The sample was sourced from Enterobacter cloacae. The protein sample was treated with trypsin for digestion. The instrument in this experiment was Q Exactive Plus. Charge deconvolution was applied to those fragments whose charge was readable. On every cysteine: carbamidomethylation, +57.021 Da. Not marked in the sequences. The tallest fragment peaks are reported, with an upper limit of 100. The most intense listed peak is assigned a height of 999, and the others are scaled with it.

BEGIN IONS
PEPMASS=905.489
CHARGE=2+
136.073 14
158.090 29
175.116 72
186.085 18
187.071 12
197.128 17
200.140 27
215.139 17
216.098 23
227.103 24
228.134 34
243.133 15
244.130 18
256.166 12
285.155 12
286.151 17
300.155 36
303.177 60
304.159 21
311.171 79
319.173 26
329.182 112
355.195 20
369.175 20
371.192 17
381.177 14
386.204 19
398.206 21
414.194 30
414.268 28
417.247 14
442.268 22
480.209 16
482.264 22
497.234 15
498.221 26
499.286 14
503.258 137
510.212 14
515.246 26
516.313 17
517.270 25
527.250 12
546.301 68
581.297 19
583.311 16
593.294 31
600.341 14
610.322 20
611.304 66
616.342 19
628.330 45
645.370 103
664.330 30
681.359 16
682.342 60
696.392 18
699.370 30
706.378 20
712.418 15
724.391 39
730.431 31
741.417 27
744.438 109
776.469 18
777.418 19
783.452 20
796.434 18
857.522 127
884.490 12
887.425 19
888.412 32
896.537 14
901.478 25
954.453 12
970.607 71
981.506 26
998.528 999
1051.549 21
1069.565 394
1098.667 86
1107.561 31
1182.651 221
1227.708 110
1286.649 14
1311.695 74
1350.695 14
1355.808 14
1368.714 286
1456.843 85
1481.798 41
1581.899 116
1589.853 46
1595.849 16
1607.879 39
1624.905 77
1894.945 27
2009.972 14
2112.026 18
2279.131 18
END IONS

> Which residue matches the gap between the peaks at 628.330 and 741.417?
The gap amounts to 113.087; the matching residue is leucine or isoleucine (L/I) at residue mass 113.084.

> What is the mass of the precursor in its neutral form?
1808.963 Da, i.e. (m/z − 1.00728) × 2.

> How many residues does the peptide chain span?
It contains 17 residues.

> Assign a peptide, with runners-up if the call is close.
ITNLGELAPGDIVNVER (confidence 99%)

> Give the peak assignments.
175.116: y1, 304.159: y2, 517.270: y4, 616.342: y5, 901.478: y8, 998.528: y9, 1069.565: y10, 1182.651: y11, 1311.695: y12, 1368.714: y13, 1481.798: y14, 1595.849: y15, 215.139: b2, 329.182: b3, 442.268: b4, 499.286: b5, 628.330: b6, 741.417: b7, 158.090: y1-NH3, 286.151: y2-H2O, 386.204: y3-NH3, 981.506: y9-NH3, 1051.549: y10-H2O, 583.311: y11-NH3++, 1350.695: y13-H2O, 197.128: b2-H2O, 311.171: b3-H2O, 482.264: b5-NH3, 610.322: b6-H2O, 611.304: b6-NH3, 724.391: b7-NH3, 414.268: a4, 600.341: a6, 187.071: int. GE, 200.140: int. NL-CO, 216.098: int. TN, 228.134: int. NL, 243.133: int. EL, 285.155: int. NLG, 300.155: int. LGE, 371.192: int. GELA, 414.194: int. NLGE

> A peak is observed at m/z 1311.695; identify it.
m/z 1311.695 is due to y12, that is, the last 12 residues (ELAPGDIVNVER), charge 1+.